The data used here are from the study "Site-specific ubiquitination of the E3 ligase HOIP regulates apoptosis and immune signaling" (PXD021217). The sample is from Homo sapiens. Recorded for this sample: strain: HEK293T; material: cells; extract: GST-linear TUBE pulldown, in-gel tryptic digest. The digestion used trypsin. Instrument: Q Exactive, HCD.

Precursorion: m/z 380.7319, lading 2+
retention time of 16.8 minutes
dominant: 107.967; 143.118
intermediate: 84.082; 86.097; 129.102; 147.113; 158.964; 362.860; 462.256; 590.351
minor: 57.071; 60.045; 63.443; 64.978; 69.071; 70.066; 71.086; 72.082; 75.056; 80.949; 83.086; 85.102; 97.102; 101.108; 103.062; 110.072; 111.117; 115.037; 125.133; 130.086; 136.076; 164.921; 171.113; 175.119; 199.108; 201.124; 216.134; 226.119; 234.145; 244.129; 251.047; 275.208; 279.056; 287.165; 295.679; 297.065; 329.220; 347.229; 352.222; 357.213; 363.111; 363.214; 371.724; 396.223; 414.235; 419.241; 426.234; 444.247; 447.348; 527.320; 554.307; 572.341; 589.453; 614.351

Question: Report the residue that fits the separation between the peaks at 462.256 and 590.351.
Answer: A residue mass of 128.095, that of lysine (K), matches the observed gap of 128.095.

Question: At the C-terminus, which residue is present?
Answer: That is lysine (K).

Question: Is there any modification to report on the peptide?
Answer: Nope.

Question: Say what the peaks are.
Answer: 147.113 (y1); 234.145 (y2); 347.229 (y3); 462.256 (y4); 590.351 (y5); 295.679 (y5++); 352.222 (y6++); 171.113 (b2); 414.235 (b4); 527.320 (b5); 614.351 (b6); 129.102 (y1-H2O); 130.086 (y1-NH3); 216.134 (y2-H2O); 329.220 (y3-H2O); 444.247 (y4-H2O); 572.341 (y5-H2O); 287.165 (y5-NH3++); 396.223 (b4-H2O); 199.108 (b4-NH3++); 143.118 (a2); 371.724 (precursor-H2O++); 201.124 (int(LS)); 244.129 (int(KD)); 357.213 (int(IKD)); 60.045 (imm(S)); 84.082 (imm(K-NH3)); 86.097 (imm(L/I)); 101.108 (imm(K))

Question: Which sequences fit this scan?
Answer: GIKDLSK
Estimated confidence: 99%
Competing matches: none close

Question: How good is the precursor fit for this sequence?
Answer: m/z (calc) = 380.7318; error = +0.3 ppm.